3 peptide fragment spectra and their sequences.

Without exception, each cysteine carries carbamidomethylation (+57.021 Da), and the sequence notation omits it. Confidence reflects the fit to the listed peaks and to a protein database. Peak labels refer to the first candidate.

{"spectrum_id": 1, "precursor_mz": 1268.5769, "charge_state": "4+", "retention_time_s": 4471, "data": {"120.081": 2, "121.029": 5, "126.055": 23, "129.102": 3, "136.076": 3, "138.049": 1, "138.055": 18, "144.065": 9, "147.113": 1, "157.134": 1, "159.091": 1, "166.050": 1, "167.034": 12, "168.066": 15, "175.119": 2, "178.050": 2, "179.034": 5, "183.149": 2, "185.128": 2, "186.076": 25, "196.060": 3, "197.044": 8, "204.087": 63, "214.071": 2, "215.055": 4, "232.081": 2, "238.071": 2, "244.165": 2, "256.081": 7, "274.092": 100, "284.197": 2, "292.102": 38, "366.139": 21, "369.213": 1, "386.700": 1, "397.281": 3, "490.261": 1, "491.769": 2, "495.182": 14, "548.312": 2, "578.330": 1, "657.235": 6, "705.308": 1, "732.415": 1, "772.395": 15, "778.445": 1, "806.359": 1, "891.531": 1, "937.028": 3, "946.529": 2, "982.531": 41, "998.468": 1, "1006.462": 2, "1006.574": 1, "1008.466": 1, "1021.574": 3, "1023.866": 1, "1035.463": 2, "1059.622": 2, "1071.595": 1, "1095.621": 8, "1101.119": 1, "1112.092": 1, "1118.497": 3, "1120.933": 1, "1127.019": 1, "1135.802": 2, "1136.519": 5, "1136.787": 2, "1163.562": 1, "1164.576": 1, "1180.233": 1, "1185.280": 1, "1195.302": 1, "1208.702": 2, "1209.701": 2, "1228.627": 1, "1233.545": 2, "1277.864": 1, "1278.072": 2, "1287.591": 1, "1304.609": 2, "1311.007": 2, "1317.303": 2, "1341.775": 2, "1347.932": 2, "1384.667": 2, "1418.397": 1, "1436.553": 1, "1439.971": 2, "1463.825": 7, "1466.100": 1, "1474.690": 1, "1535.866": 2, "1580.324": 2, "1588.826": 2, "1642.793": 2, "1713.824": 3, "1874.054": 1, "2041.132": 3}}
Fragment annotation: 175.119 = y1 +R; 490.261 = y4 +SVE; 772.395 = y7 +PGQ; 386.700 = y7(2+); 982.531 = y9 +PL; 491.769 = y9(2+); 1095.621 = y10 +L; 548.312 = y10(2+); 1208.702 = y11 +I; 1463.825 = y14 +PSA; 732.415 = y14(2+); 937.028 = y18(2+); 2041.132 = y20 +PA; 1071.595 = y21(2+) +T; 705.308 = b6; 806.359 = b7 +T; 1035.463 = b9 +TQ; 1136.519 = b10 +T; 1304.609 = b12 +PA; 1642.793 = b15 +PIQ; 1713.824 = b16 +A; 1118.497 = b10-H2O; 1287.591 = b12-NH3; 138.055 = oxonium HexNAc fragment; 144.065 = oxonium HexNAc fragment; 168.066 = oxonium HexNAc-2H2O; 186.076 = oxonium HexNAc-H2O; 204.087 = oxonium HexNAc; 274.092 = oxonium NeuAc-H2O; 292.102 = oxonium NeuAc; 366.139 = oxonium HexHexNAc; 657.235 = oxonium HexHexNAcNeuAc; 1588.826 = Y0(2+); 157.134 = int(AI-CO); 185.128 = int(AI); 369.213 = int(PSAI); 578.330 = int(PAPIQA); 1209.701 = y11 13C
Peptide matches:
- IEETTMTTQTPAPIQAPSAILPLPGQSVER and O-linked sugar of composition HexNAc2Hex2NeuAc4 (+1894.646 Da), position not fixed by the fragments [fairly high, 90%]

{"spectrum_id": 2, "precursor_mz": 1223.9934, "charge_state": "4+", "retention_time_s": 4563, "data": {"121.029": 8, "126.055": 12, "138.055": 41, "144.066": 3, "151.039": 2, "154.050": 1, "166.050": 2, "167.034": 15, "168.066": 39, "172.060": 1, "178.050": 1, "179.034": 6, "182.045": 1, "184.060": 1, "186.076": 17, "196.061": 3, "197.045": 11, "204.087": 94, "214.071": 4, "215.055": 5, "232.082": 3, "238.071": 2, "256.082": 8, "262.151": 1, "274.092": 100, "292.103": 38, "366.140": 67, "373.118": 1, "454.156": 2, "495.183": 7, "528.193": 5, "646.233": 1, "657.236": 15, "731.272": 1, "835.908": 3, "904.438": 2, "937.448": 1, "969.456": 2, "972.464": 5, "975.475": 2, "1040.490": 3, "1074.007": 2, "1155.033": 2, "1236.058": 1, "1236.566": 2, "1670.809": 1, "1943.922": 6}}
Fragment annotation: 262.151 = y2 +SR; 646.233 = b5; 969.456 = b8 +PLL; 1040.490 = b9 +A; 138.055 = oxonium HexNAc fragment; 144.066 = oxonium HexNAc fragment; 168.066 = oxonium HexNAc-2H2O; 186.076 = oxonium HexNAc-H2O; 204.087 = oxonium HexNAc; 274.092 = oxonium NeuAc-H2O; 292.103 = oxonium NeuAc; 366.140 = oxonium HexHexNAc; 528.193 = oxonium Hex2HexNAc; 657.236 = oxonium HexHexNAcNeuAc; 972.464 = Y1(2+); 1074.007 = Y2(2+); 1155.033 = Y3(2+); 1236.058 = Y4(2+); 1943.922 = Y1; 373.118 = int(CPD); 1236.566 = Y4(2+) 13C
Peptide matches:
- LCPDCPLLAPLN(HexNAc5Hex6NeuAc4)DSR [fairly high, 90%]
Precursor mass error: +3.2 ppm
Intensity explained: 81%
Species: Bos taurus

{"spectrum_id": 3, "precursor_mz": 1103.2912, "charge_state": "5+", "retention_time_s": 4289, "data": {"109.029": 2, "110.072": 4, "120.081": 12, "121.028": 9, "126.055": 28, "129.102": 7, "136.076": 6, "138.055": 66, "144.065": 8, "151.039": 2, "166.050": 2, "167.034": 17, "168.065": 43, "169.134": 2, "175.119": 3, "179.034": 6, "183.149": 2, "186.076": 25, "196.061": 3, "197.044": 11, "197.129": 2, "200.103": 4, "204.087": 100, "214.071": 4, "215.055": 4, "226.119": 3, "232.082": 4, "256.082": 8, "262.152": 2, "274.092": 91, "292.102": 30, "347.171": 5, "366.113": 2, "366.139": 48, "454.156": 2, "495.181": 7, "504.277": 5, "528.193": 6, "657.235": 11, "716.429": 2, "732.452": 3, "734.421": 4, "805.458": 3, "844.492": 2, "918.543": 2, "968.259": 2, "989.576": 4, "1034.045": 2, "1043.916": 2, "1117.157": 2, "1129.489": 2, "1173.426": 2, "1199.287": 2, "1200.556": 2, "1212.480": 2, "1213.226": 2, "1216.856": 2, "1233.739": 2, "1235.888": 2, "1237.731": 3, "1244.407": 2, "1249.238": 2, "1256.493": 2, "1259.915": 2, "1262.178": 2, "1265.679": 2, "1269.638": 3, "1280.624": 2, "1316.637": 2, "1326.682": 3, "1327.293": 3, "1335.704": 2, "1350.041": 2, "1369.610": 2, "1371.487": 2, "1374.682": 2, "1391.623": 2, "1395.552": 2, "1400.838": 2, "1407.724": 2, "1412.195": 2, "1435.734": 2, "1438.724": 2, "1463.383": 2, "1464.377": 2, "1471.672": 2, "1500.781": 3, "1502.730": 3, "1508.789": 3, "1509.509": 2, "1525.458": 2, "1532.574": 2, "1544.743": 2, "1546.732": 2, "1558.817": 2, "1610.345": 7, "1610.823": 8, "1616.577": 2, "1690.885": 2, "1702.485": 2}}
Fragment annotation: 175.119 = y1 +R; 262.152 = y2 +S; 504.277 = y4 +EI; 716.429 = y6 +LV; 844.492 = y7 +Q; 734.421 = b7; 805.458 = b8 +A; 918.543 = b9 +L; 989.576 = b10 +A; 138.055 = oxonium HexNAc fragment; 144.065 = oxonium HexNAc fragment; 168.065 = oxonium HexNAc-2H2O; 186.076 = oxonium HexNAc-H2O; 204.087 = oxonium HexNAc; 274.092 = oxonium NeuAc-H2O; 292.102 = oxonium NeuAc; 366.139 = oxonium HexHexNAc; 528.193 = oxonium Hex2HexNAc; 657.235 = oxonium HexHexNAcNeuAc; 1508.789 = Y0(2+); 1610.345 = Y1(2+); 110.072 = Imm-H; 120.081 = Imm-F; 136.076 = Imm-Y
Peptide matches:
- VVHAVEVALATFNAESN(HexNAc4Hex5NeuAc3)GSYLQLVEISR [fairly high, 90%]
Precursor mass error: -2.7 ppm
Intensity explained: 65%
Species: Bos taurus

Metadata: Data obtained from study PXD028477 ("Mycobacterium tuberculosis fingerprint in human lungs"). The study covers Homo sapiens and Mycobacterium tuberculosis H37Rv. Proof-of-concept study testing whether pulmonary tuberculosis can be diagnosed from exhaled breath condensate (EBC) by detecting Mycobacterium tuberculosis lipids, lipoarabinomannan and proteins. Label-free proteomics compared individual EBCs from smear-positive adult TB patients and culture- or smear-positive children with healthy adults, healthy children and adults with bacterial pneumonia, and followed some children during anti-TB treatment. The digest was prepared with trypsin. These spectra were measured on Q Exactive HF-X.